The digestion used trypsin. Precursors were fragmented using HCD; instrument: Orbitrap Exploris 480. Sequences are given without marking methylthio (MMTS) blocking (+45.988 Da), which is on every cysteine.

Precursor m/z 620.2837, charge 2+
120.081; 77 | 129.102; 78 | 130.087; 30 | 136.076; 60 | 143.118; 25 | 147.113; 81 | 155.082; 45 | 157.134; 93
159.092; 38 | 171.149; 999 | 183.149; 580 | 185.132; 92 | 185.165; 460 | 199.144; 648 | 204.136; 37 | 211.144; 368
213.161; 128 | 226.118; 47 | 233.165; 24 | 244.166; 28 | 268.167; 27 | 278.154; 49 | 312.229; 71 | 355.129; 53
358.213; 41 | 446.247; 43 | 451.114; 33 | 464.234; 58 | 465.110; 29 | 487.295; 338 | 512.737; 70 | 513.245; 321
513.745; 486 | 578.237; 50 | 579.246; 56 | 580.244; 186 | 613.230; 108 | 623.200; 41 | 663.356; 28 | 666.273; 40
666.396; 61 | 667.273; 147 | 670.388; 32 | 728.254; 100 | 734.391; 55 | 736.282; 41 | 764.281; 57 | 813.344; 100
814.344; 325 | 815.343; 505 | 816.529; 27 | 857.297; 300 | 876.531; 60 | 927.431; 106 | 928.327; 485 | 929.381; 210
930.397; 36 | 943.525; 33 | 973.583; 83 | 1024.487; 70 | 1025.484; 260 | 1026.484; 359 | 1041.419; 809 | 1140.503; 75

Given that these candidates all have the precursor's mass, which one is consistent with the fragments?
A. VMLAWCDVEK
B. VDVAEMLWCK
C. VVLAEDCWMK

The answer is VVLAEDCWMK, option C. Count the b and y ions that match: 2 for A, 2 for B and 11 for C.

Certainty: 0.99
Identified fragments:
* 171.149 = a2
* 1041.419 = y8
* 199.144 = b2
* 928.327 = y7
* 857.297 = y6
* 613.230 = y4
* 728.254 = y5
* 147.113 = y1
* 129.102 = y1-H2O
* 1140.503 = y9
* 312.229 = b3
* 464.234 = y3
* 278.154 = y2
* 159.092 = W immonium
* 451.114 = int DCW
* 130.087 = y1-NH3
* 465.110 = int AEDC